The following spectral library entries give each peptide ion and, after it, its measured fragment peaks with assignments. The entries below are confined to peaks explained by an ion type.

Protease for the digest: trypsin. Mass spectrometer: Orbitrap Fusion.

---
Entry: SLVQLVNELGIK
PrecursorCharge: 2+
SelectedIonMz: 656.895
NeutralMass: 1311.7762
masses: [129.102, 130.086, 147.112, 173.128, 201.123, 300.192, 317.219, 428.248, 498.295, 541.329, 673.386, 772.455, 885.539, 996.574, 1013.595, 1112.675]
heights: [39, 14, 28, 66, 96, 26, 21, 14, 35, 14, 31, 67, 100, 28, 54, 14]
assignment: ["y1-H2O", "y1-NH3", "y1", "a2", "b2", "b3", "y3", "b4", "y9-H2O++", "b5", "y6", "y7", "y8", "b9", "y9", "y10"]
Probability: 0.99

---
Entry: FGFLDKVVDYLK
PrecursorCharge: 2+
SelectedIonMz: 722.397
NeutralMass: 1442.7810
masses: [129.102, 130.085, 136.075, 147.112, 205.095, 260.196, 352.165, 423.259, 546.823, 580.269, 620.354, 637.358, 648.858, 736.423, 864.520, 979.540, 1021.534, 1092.628]
heights: [100, 33, 84, 60, 27, 27, 47, 65, 42, 30, 39, 27, 62, 35, 38, 57, 58, 51]
assignment: ["y1-H2O", "y1-NH3", "Y immonium", "y1", "b2", "y2", "b3", "y3", "y9++", "b5", "y10++", "y5", "y11++", "y6", "y7", "y8", "b9", "y9"]
Probability: 0.99

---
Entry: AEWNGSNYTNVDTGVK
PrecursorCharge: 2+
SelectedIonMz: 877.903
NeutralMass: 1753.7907
masses: [147.113, 159.091, 173.091, 386.238, 404.251, 519.276, 732.380, 777.874, 833.422, 868.906, 869.413, 996.497, 1110.535, 1237.564, 1254.595, 1368.630]
heights: [33, 69, 17, 100, 43, 44, 22, 26, 76, 37, 44, 40, 44, 23, 77, 50]
assignment: ["y1", "W immonium", "a2", "y4-H2O", "y4", "y5", "y7", "y14++", "y8", "p-H2O++", "p-H2O++ iso1", "y9", "y10", "y12-NH3", "y12", "y13"]
Probability: 0.99